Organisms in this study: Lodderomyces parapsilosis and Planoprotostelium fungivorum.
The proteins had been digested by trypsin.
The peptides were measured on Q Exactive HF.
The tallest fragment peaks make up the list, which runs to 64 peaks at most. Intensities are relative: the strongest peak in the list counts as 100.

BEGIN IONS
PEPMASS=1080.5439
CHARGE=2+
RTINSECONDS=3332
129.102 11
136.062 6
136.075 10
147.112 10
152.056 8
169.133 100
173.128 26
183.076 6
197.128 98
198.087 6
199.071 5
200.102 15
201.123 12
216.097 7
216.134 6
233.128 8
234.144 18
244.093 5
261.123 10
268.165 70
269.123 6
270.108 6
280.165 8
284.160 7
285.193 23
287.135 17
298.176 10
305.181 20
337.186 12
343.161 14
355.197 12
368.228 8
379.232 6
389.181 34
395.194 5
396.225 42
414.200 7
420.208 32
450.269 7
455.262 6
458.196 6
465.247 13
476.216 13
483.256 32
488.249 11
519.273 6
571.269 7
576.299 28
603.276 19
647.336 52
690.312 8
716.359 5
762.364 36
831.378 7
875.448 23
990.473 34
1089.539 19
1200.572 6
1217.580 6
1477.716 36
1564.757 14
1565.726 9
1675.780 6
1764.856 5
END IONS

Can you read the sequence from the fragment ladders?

The precursor has m/z 1080.5439 and charge 2+, which gives a neutral mass of 2159.073 Da.

y series, read from the C-terminus, starting from water plus a proton (19.018):
y1 147.112: +128.094 = K
y2 234.144: +87.032 = S
y3 305.181: +71.037 = A
y4 420.208: +115.027 = D
y5 519.273: +99.065 = V
y6 576.299: +57.026 = G
y7 647.336: +71.037 = A
y8 762.364: +115.028 = D
y9 875.448: +113.084 = L/I
y10 990.473: +115.025 = D
y11 1089.539: +99.066 = V
y? 1477.716: +388.177 = a gap, not read here
y? 1564.757: +87.041 = S
From the last y ion to the intact peptide (MH+): 595.32 = a gap, not read here

b series, read from the N-terminus, beginning at a proton (1.007):
b2 201.123: +200.116 = possibly L/I + S, or T + V (order not shown)
b3 298.176: +97.053 = P

Given the precursor mass, the b ion at 298.176 and the y ion at 1564.757 break bonds that are 298.15 apart: a gap, not read here

Result: (200.116 Da)P(298.15 Da)S(388.177 Da)VDLDAGVDASK, incomplete where a mass is shown. L is written for L/I.

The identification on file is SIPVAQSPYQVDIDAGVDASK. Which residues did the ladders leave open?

The gap of 200.116 is SI, calculated 200.116.
The gap of 298.15 is VAQ, calculated 298.164.
The gap of 388.177 is PYQ, calculated 388.175.
The whole peptide comes to 2159.075 Da, against 2159.073 measured.

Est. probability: 99%
Annotation:
| m/z | ion |
|---|---|
| 129.102 | y1-H2O+ |
| 136.075 | Y immonium |
| 147.112 | y1+ |
| 173.128 | a2+ |
| 201.123 | b2+ |
| 216.134 | y2-H2O+ |
| 234.144 | y2+ |
| 244.093 | int DAG |
| 268.165 | int PVA |
| 269.123 | int AQS-H2O |
| 280.165 | b3-H2O+ |
| 287.135 | int AQS |
| 298.176 | b3+ |
| 305.181 | y3+ |
| 343.161 | int QVD |
| 379.232 | b4-H2O+ |
| 389.181 | int PYQ |
| 396.225 | int PVAQ |
| 420.208 | y4+ |
| 450.269 | b5-H2O+ |
| 476.216 | int QSPY |
| 483.256 | int PVAQS |
| 488.249 | int PYQV |
| 519.273 | y5+ |
| 576.299 | y6+ |
| 603.276 | int PYQVD |
| 647.336 | y7+ |
| 716.359 | int PYQVDI |
| 762.364 | y8+ |
| 875.448 | y9+ |
| 990.473 | y10+ |
| 1089.539 | y11+ |
| 1200.572 | y12-NH3+ |
| 1477.716 | y14+ |
| 1564.757 | y15+ |
| 1675.780 | y16-NH3+ |